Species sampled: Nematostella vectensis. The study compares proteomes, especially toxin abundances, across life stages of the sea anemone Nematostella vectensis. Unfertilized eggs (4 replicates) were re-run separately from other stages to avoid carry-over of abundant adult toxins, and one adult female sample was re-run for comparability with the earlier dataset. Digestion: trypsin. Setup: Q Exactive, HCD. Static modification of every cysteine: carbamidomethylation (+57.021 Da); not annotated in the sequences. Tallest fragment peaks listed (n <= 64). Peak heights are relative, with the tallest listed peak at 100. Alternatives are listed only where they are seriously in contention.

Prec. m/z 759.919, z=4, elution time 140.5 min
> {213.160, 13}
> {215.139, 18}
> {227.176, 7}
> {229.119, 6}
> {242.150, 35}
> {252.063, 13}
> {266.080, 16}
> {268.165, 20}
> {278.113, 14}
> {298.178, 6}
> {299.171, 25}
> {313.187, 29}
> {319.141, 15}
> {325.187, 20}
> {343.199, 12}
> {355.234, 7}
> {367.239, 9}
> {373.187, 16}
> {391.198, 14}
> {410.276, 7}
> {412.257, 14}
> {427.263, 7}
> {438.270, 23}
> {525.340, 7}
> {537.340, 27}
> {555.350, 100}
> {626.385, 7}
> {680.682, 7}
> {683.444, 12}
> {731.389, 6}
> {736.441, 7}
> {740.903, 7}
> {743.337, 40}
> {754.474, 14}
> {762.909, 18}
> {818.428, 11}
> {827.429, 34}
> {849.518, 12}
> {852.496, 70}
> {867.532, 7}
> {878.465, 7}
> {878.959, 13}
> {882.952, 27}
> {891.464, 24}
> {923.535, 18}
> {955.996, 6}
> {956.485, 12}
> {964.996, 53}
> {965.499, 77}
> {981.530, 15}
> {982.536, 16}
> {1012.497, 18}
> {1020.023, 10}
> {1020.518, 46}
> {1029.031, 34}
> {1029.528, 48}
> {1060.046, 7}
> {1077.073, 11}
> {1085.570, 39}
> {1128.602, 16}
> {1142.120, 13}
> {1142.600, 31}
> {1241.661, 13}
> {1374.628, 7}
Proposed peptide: GLATLVAQLLQFQEDNFGHTVAKPPLTK (confidence 0.99)
Modified residues: none | Theoretical neutral mass: 3035.6444 Da | Share of listed intensity explained: 67% | Backbone bonds with an ion: 14 of 27 | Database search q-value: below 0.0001 | From protein: SWI/SNF complex subunit SMARCC2 (NEMVEDRAFT_v1g30373, A7RGR1) | Residues: 48-75 | Neutral mass: 3035.647 Da | Stretches of unproven order: G1-A3, L5-V6, D15-V21, P24-K28
Fragment annotation: 683.444 is y6; 754.474 is y7; 762.909 is y14²⁺; 827.429 is y15²⁺; 891.464 is y16²⁺; 964.996 is y17²⁺; 1029.031 is y18²⁺; 1085.570 is y19²⁺; 1142.120 is y20²⁺; 242.150 is b3; 343.199 is b4; 555.350 is b6; 626.385 is b7; 867.532 is b9; 1241.661 is b23²⁺; 818.428 is y15-H2O²⁺; 882.952 is y16-NH3²⁺; 955.996 is y17-H2O²⁺; 956.485 is y17-NH3²⁺; 1020.023 is y18-H2O²⁺; 1020.518 is y18-NH3²⁺; 325.187 is b4-H2O; 438.270 is b5-H2O; 537.340 is b6-H2O; 736.441 is b8-H2O; 849.518 is b9-H2O; 213.160 is internal LV; 215.139 is internal TL; 227.176 is internal LL; 299.171 is internal VAQ; 313.187 is internal AQL; 319.141 is internal NFG; 355.234 is internal QLL; 412.257 is internal LVAQ; 965.499 is y17²⁺ 13C; 1029.528 is y18²⁺ 13C